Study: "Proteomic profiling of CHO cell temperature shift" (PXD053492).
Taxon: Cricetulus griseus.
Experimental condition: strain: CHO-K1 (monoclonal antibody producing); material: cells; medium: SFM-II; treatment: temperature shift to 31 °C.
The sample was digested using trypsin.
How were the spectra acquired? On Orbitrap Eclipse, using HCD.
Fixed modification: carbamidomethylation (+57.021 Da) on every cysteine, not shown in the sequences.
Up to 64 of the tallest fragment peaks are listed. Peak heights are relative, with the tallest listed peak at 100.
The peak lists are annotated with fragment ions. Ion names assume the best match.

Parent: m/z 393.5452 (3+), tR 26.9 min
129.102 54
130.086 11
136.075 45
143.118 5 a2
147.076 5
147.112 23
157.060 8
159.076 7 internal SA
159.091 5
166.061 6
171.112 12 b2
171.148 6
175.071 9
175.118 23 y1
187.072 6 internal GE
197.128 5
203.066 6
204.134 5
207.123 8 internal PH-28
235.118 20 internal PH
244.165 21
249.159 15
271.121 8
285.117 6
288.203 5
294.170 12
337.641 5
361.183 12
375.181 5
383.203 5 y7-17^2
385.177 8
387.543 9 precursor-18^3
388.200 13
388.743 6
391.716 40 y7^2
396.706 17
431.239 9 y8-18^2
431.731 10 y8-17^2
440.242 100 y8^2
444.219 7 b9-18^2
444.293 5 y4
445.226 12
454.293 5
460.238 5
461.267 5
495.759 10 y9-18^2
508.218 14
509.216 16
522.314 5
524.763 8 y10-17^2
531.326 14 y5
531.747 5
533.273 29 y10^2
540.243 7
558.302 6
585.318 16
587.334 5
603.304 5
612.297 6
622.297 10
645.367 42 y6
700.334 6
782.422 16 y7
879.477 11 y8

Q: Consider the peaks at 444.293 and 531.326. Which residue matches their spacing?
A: The gap is 87.033, which matches serine (S), residue mass 87.032.

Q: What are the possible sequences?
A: LGEPHNSAVVR
Assignment confidence: 0.99

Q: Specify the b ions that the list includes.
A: b2.

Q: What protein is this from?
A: Interferon-induced transmembrane protein 2 (H671_3g10396, A0A061IAK0), residues 67 to 77; it is shared, with other genes numbering 3.